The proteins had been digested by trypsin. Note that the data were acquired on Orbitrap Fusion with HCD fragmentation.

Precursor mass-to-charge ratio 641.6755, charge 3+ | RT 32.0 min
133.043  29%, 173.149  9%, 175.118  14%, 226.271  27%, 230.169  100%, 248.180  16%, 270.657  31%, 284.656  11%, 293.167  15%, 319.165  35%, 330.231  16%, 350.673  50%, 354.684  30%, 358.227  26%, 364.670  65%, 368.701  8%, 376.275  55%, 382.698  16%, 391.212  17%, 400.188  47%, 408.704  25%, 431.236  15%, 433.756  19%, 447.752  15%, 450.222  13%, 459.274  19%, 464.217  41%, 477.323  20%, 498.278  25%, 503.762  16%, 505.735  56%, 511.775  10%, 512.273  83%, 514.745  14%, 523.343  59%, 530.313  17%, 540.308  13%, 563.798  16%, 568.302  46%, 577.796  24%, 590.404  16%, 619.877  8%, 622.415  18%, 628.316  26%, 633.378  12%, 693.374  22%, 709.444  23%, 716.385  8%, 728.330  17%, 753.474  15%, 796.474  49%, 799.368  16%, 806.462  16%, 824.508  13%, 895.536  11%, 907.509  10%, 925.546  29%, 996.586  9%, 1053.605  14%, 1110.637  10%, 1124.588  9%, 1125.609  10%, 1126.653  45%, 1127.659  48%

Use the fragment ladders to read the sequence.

Precursor m/z 641.6755, charge 3+, neutral mass 1922.005 Da.

Reading the y ions from the C-terminus, with water plus a proton (19.018) as the start:
y1 376.275: +357.257 = K(+229.16)
y2 523.343: +147.068 = F
y3 622.415: +99.072 = V
y4 709.444: +87.029 = S
y5 796.474: +87.030 = S
y6 895.536: +99.062 = V
y7 996.586: +101.050 = T
Last y ion to whole peptide (MH+): 926.43 = an unresolved gap

b ladder as read from the N-terminus, with a proton (1.007) as the base:
b? 568.302: +567.295 = an unresolved gap
b? 728.330: +160.028 = C(+57.02)
b? 799.368: +71.038 = A

The complement of y 996.586 lies 128.07 from b 799.368: Q

Reading, N- to C-terminus: {567.295}C[+57.0215]AQTVSSVFK[+229.1629] (unresolved stretches are given as masses).

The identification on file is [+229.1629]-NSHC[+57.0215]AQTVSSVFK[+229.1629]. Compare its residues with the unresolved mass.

- [+229.1629]-NSH: calculated 567.297, observed 567.295
The peptide's calculated mass is 1922.009 Da.

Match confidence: 0.99
Ions assigned: y1 (376.28) | y2 (523.34) | y3 (622.42) | y4 (709.44) | y5 (796.47) | y6 (895.54) | y7 (996.59) | b3 (568.30) | b3^2 (284.66) | b4 (728.33) | b4^2 (364.67) | b5 (799.37) | b5^2 (400.19) | b6^2 (464.22) | b7^2 (514.75) | b7-H2O^2 (505.74) | a3 (540.31) | immonium C(cam) (133.04) | tag ion (230.17)